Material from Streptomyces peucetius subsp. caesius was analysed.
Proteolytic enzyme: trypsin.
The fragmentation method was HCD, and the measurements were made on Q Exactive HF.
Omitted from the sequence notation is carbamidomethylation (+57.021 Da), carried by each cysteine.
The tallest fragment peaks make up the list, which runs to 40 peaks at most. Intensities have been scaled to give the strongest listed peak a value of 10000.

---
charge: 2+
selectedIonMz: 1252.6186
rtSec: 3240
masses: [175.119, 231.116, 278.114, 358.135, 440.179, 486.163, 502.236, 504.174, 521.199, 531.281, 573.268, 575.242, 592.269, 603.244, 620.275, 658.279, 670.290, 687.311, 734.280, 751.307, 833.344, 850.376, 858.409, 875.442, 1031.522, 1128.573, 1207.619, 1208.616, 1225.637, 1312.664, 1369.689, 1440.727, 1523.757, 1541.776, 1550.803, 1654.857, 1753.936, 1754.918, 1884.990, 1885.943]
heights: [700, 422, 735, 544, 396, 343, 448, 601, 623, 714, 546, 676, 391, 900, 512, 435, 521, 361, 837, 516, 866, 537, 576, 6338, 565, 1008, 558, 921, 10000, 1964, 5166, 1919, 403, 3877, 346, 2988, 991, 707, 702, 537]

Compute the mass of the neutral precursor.
Neutral mass = 2 × (m/z − 1.00728) = 2503.223 Da.

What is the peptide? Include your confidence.
YNAGDVMVITAGSPPGVPGTTNMVR [99%]

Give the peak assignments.
y12 1225.64, y8 875.44, y14 1369.69, y16 1541.78, y17 1654.86, y13 1312.66, y15 1440.73, y11 1128.57, y18 1753.94, y12-NH3 1208.62, b6-NH3 603.24, b8-NH3 833.34, b7-NH3 734.28, b2 278.11, y1 175.12, b5 521.20, b5-NH3 504.17, y8-NH3 858.41, y10 1031.52, y12-H2O 1207.62, int NAGD 358.14, b8 850.38, b7 751.31, int VM 231.12, y16-H2O 1523.76

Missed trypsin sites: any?
Zero missed sites.

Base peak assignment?
Peak m/z 1225.637 -> y12: the last 12 residues (PPGVPGTTNMVR), charge 1+.

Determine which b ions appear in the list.
b2, b5, b7 and b8.